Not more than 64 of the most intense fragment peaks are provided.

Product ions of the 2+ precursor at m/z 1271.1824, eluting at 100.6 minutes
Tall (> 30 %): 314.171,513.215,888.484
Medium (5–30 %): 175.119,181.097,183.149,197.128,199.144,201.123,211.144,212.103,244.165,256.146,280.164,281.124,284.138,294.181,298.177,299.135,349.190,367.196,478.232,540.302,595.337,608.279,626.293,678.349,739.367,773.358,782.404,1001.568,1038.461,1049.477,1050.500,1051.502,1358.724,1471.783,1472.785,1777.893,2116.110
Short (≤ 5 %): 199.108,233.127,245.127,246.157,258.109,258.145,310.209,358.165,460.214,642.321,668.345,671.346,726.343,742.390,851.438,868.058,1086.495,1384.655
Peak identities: y3 349.190, y4 478.232, y6 678.349, y8 888.484, y9 1001.568, y12 1358.724, b2 199.144, b3 314.171, y2-NH3 201.123, y12-NH3++ 671.346, int. PIS-H2O 280.164, int. PNS-H2O 281.124, int. PIS 298.177, int. PNS 299.135, int. PISIE 540.302
Best candidate: VVDIPNSMTILDELLPISIEMAK
Probability correct: 90%
Runners-up: none close
Explained intensity: 48%; Observed mass: 2540.350 Da; Residues the ladder does not order: I4-L11, D12-L14, P16-I17, S18-I19, M21-K23

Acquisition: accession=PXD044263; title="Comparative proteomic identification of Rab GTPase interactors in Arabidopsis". Species: Arabidopsis thaliana. The sample: strain: Col-0; material: roots; treatment: naphthyl acetic acid; dose: 5 µM; time: 3 days after treatment (17 days growth); medium: 0.3x Murashige and Skoog, 1% sucrose, liquid; extract: anti-GFP co-immunoprecipitation of crosslinked microsomes. Digestion protease: trypsin. MS instrument: Q Exactive.